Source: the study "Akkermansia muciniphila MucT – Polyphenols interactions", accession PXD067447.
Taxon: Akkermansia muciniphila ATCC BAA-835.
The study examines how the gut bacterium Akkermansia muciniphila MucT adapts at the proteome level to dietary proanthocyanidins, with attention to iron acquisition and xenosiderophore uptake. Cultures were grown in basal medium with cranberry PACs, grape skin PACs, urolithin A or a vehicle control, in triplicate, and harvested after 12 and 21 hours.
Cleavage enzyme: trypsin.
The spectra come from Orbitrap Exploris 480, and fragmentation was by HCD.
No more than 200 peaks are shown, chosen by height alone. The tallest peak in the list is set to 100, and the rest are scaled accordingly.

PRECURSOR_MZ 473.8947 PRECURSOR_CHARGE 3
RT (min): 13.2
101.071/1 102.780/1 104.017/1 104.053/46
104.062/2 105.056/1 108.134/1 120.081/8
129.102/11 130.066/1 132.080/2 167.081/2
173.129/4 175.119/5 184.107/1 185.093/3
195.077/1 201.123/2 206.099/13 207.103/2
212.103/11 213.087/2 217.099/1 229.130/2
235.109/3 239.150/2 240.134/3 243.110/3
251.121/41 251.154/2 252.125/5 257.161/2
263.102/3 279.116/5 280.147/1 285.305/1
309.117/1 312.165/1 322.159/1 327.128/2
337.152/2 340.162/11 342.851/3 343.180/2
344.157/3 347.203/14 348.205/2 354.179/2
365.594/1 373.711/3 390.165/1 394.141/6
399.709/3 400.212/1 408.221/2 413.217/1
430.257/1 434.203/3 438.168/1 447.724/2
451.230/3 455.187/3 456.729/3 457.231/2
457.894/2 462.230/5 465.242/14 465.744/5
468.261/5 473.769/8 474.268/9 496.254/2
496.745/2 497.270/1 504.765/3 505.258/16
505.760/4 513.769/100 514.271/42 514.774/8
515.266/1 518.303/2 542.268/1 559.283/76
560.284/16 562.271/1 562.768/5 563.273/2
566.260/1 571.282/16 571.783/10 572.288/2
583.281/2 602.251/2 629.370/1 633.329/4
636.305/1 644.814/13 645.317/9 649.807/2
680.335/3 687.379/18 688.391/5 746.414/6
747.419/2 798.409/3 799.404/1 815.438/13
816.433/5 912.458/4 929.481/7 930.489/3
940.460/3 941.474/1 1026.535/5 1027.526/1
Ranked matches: {"MFDPNQKPDTAR": "confident"}
Modified residues: none
Intensity explained: 80%
Cleavages seen: 10 of 11
Source protein: Glutamate decarboxylase (Amuc_0372, B2UN99)
Location: 1-12
Neutral mass: 1418.662 Da
Ions assigned:
m/z 101.07: Q immonium
m/z 104.05: M immonium
m/z 105.06: M immonium M+1
m/z 120.08: F immonium
m/z 175.12: y1
m/z 184.11: int. PN-CO
m/z 185.09: int. DP-CO
m/z 212.10: int. PN
m/z 213.09: int. DP
m/z 229.13: y2-NH3
m/z 235.11: int. FD-CO
m/z 243.11: int. NQ
m/z 251.12: a2
m/z 252.13: a2 M+1
m/z 257.16: int. QK
m/z 263.10: int. FD
m/z 279.12: b2
m/z 280.15: y5++
m/z 327.13: int. DPN
m/z 340.16: int. PNQ
m/z 342.85: y9+++
m/z 347.20: y3
m/z 348.21: y3 M+1
m/z 394.14: b3
m/z 399.71: y7-NH3++
m/z 400.21: y7-NH3++ M+1
m/z 408.22: y7++
m/z 455.19: int. DPNQ
m/z 456.73: y8-NH3++
m/z 457.23: y8-NH3++ M+1
m/z 462.23: y4
m/z 465.24: y8++
m/z 465.74: y8++ M+1
m/z 504.77: y9-H2O++
m/z 505.26: y9-NH3++
m/z 505.76: y9-NH3++ M+1
m/z 513.77: y9++
m/z 514.27: y9++ M+1
m/z 514.77: y9++ M+2
m/z 559.28: y5
m/z 560.28: y5 M+1
m/z 562.27: y10-H2O++
m/z 562.77: y10-NH3++
m/z 563.27: y10-NH3++ M+1
m/z 571.28: y10++
m/z 571.78: y10++ M+1
m/z 572.29: y10++ M+2
m/z 636.31: y11-NH3++
m/z 644.81: y11++
m/z 645.32: y11++ M+1
m/z 680.34: int. PNQKPD
m/z 687.38: y6
m/z 798.41: y7-NH3
m/z 815.44: y7
m/z 912.46: y8-NH3
m/z 929.48: y8
m/z 930.49: y8 M+1
m/z 1026.54: y9